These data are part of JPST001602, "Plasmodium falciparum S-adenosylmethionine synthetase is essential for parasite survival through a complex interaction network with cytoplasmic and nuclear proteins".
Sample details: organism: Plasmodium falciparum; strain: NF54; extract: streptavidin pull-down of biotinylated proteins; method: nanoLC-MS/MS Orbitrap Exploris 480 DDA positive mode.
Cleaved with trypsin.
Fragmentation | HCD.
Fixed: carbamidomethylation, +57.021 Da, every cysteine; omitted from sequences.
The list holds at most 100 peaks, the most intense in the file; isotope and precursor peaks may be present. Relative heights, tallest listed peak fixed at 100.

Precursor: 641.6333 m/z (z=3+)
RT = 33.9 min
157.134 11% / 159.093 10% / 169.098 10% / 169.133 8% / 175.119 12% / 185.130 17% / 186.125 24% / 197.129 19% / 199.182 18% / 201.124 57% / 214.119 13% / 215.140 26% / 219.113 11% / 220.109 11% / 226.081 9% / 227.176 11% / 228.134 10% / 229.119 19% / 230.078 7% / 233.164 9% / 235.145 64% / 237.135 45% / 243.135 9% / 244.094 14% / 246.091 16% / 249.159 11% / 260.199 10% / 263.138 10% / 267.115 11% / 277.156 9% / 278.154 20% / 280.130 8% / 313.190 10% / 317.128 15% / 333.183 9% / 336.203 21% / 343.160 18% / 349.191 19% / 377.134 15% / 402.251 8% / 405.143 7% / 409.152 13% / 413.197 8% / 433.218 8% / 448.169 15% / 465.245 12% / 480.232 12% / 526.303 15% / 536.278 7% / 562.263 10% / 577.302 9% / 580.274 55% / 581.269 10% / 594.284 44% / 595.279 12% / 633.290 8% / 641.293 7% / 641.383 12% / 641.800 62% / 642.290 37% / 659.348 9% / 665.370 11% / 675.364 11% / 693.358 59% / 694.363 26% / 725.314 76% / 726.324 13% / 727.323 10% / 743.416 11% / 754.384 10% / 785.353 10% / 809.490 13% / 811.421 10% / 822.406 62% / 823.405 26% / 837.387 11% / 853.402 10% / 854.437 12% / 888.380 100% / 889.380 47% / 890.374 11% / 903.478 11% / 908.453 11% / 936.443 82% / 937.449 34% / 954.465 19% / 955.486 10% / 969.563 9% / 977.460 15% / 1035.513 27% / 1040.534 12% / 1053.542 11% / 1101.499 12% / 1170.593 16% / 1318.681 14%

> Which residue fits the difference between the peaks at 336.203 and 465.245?
It works out to 129.042, which fits glutamate (E) (residue mass 129.043).

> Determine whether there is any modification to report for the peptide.
The answer is no.

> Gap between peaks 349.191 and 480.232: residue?
Gap 131.041: methionine (M), residue mass 131.040.

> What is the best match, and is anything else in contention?
VHVEDLENVYMNMAMK
Chance of being right: 0.99

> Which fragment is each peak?
int(NV-CO) at 186.125; int(VE-CO) at 201.124; int(NV) at 214.119; int(LE-CO) at 215.140; int(EN-H2O) at 226.081; int(VE) at 229.119; int(VY-CO) at 235.145; b2 at 237.135; int(LE) at 243.135; int(EN) at 244.094; int(MN) at 246.091; int(VY) at 263.138; y2 at 278.154; int(NMA) at 317.128; b3 at 336.203; int(ENV) at 343.160; y3 at 349.191; int(MNM) at 377.134; int(YMN) at 409.152; int(MNMA) at 448.169; b4 at 465.245; y4 at 480.232; b5-H2O at 562.263; b5 at 580.274; b6 at 693.358; b6 isotope at 694.363; y6 at 725.314; b7 at 822.406; b7 isotope at 823.405; y7 at 888.380; y7 isotope at 889.380; a8 at 908.453; b8 at 936.443; b8 isotope at 937.449; b9 at 1035.513; y9 at 1101.499

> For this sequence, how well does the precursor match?
Theory gives m/z 641.6318; the error is then +2.3 ppm.